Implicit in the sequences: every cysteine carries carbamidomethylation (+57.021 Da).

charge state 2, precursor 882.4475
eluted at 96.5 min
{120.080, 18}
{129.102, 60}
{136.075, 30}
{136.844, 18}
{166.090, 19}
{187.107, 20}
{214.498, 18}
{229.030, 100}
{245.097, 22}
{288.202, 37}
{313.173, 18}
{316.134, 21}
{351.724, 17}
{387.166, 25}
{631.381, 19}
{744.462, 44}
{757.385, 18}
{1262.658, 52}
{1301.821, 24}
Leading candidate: KLELFLPEEYPM(+15.99)AAP
Chance of being right: 0.90
Bond coverage: 4 of 14
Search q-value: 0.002
Protein: Ubiquitin-conjugating enzyme E2 N (UBE2N, P61088)
Taxon: Homo sapiens
Residues whose order the peaks leave open: K1-F5, P7-Y10, P11-A13, A14-P15
Assigned peaks:
b10+ 1262.658
b6+ 744.462
imm Y 136.075
internal-PM(+15.99)A 316.134
y2+ 187.107
b5+ 631.381
imm F 120.080

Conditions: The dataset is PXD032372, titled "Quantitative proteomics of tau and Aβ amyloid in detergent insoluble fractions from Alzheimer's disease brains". In terms of species, the sample is from Homo sapiens. Recorded for this sample: material: frontal cortex; clinical group: Alzheimer's disease. The peptides come from proteins digested with Lys-N. Recorded with HCD fragmentation (instrument: Orbitrap Eclipse).